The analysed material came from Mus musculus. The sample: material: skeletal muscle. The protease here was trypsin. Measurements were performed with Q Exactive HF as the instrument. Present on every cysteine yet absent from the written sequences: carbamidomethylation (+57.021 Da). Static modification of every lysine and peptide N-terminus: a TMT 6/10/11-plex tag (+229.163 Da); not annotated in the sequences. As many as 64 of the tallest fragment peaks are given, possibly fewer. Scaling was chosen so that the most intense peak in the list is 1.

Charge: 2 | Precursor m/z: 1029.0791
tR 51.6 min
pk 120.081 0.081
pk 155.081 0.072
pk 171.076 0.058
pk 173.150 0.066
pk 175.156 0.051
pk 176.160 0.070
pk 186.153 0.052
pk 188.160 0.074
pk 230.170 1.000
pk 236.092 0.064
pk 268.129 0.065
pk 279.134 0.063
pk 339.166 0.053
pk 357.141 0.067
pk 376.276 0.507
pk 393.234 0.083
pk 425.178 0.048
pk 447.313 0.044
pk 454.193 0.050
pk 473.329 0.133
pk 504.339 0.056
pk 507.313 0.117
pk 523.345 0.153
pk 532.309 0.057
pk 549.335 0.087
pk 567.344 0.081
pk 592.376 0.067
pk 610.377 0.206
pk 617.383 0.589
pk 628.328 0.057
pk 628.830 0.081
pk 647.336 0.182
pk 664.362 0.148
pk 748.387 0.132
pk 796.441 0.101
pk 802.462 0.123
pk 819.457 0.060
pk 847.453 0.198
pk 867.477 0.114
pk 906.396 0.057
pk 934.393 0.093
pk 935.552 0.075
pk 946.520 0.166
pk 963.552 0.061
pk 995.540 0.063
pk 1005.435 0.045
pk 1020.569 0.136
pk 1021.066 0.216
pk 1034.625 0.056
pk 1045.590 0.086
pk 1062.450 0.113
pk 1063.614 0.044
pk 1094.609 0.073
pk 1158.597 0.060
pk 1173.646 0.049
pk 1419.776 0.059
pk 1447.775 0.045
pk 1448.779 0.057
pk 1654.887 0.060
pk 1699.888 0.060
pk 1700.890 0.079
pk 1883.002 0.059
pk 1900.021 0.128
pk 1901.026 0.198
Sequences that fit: {"YRDTVVVQAGESFK": 0.99}
Modified residues: only the fixed ones | Calculated mass: 2056.1359 Da | Error: +3.8 ppm | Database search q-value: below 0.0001 | Source protein: Titin (Ttn, A2ASS6) | Position in protein: 24338-24351 | Species: Mus musculus | Residues whose order the peaks leave open: T4-V6, G10-E11
Peak labels: 376.276 y1, 523.345 y2, 610.377 y3, 796.441 y5, 867.477 y6, 995.540 y7, 1094.609 y8, 393.234 b1, 549.335 b2, 664.362 b3, 963.552 b6, 1447.775 b11, 532.309 b2-NH3, 647.336 b3-NH3, 748.387 b4-NH3, 847.453 b5-NH3, 946.520 b6-NH3, 1045.590 b7-NH3, 1173.646 b8-NH3, 935.552 a6, 1419.776 a11, 1020.569 parent-NH3++, 120.081 imm F, 230.170 cleaved tag, 1021.066 parent-NH3++ isotope, 1448.779 b11 isotope